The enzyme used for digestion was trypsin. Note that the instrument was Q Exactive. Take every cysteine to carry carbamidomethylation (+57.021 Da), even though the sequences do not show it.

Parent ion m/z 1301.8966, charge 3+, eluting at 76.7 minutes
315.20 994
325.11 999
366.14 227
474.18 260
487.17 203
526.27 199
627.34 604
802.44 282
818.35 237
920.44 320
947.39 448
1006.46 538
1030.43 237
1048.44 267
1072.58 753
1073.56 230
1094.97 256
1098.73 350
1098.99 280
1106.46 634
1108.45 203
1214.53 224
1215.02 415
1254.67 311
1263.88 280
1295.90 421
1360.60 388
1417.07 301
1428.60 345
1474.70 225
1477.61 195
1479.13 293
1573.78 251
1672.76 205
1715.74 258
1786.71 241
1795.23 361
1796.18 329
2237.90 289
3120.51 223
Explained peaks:
m/z 315.20: y3
m/z 474.18: b5
m/z 627.34: y6-H2O
m/z 818.35: b8
m/z 920.44: y18++
m/z 947.39: b9
m/z 1006.46: y20++
m/z 1030.43: b10-H2O
m/z 1048.44: b10
m/z 1072.58: y11
m/z 1214.53: b12-H2O
m/z 1215.02: y24++
m/z 1295.90: prec-H2O+++
m/z 1428.60: y28++
m/z 1474.70: y15
m/z 1479.13: y29++
m/z 1573.78: y16
m/z 1715.74: y33++
m/z 1786.71: b35-NH3++
m/z 1795.23: b35++
Sequence: DASEASKEETPSENGMNN[Deamidated]GDHEVASEDGPSSVSKDPAK
Confidence in the match: 65%
Runners-up: DASEASKEETPSEN[Deamidated]GMNNGDHEVASEDGPSSVSKDPAK, 20%
The peaks do not settle the modification site.
Precursor neutral mass: 3902.668 Da